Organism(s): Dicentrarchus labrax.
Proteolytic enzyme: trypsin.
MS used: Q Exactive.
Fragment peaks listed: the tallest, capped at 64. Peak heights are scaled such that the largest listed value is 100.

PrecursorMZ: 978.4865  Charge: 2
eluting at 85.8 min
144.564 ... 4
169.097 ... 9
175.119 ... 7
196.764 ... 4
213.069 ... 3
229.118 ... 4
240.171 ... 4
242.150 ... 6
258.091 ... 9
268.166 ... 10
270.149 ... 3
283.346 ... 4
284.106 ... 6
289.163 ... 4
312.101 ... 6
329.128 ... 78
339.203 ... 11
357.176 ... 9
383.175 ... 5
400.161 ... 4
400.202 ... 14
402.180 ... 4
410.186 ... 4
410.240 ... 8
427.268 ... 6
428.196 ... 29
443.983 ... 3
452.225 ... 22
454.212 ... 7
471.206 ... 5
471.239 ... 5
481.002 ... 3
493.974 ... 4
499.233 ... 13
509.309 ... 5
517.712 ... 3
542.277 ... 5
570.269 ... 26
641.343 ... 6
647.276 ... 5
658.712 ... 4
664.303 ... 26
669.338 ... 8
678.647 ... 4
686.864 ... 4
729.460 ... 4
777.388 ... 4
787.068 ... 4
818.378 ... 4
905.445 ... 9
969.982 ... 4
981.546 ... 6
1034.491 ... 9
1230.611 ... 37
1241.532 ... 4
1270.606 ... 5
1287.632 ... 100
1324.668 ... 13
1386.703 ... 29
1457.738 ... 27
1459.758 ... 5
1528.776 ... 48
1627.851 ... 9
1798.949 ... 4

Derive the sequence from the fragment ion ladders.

From precursor m/z 978.4865 and charge 2+, the neutral mass comes to 1954.958 Da.

We read the y series from the C-terminus, starting from water plus a proton (19.018):
y1 175.119: +156.101 = R
y2 289.163: +114.044 = N
y3 452.225: +163.062 = Y
y5 664.303: +212.078 = a gap that fits D + P (order open)
y6 777.388: +113.085 = L/I
y7 905.445: +128.057 = Q
y8 1034.491: +129.046 = E
y10 1230.611: +196.120 = a gap that fits P + V (order open)
y11 1287.632: +57.021 = G
y12 1386.703: +99.071 = V
y13 1457.738: +71.035 = A
y14 1528.776: +71.038 = A
y15 1627.851: +99.075 = V
Gap from the last y ion to MH+: 328.11 = a stretch that the mass alone does not identify

The b series is read from the N-terminus and starts from a proton (1.007):
b2 258.091: +257.084 = a gap that fits C(+57.02) + P, or E + Q (order open)
b3 329.128: +71.037 = A
b4 428.196: +99.068 = V
b5 499.233: +71.037 = A
b6 570.269: +71.036 = A
b7 669.338: +99.069 = V

So far the sequence reads <gap 257.084>AVAAVG<gap 196.120>EQL<gap 212.078>YNR, with masses in place of the unread parts. Read L as L or I.

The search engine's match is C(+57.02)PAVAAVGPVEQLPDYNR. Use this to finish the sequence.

Gap 257.084 -> C(+57.02)P (257.083)
Gap 196.120 -> PV (196.121)
Gap 212.078 -> PD (212.080)
Peptide mass: 1954.957 Da (calculated).

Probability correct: 99%
Identified fragments:
* 169.097 = internal PA
* 175.119 = y1
* 229.118 = internal VE
* 242.150 = internal QL
* 258.091 = b2
* 268.166 = internal PAV
* 289.163 = y2
* 329.128 = b3
* 339.203 = internal QLP
* 357.176 = internal VEQ
* 400.202 = a4
* 410.186 = b4-H2O
* 410.240 = internal PAVAA
* 428.196 = b4
* 452.225 = y3
* 471.239 = a5
* 499.233 = b5
* 509.309 = internal PAVAAV
* 542.277 = a6
* 570.269 = b6
* 641.343 = a7
* 647.276 = y5-NH3
* 664.303 = y5
* 669.338 = b7
* 777.388 = y6
* 905.445 = y7
* 1034.491 = y8
* 1230.611 = y10
* 1270.606 = y11-NH3
* 1287.632 = y11
* 1386.703 = y12
* 1457.738 = y13
* 1528.776 = y14
* 1627.851 = y15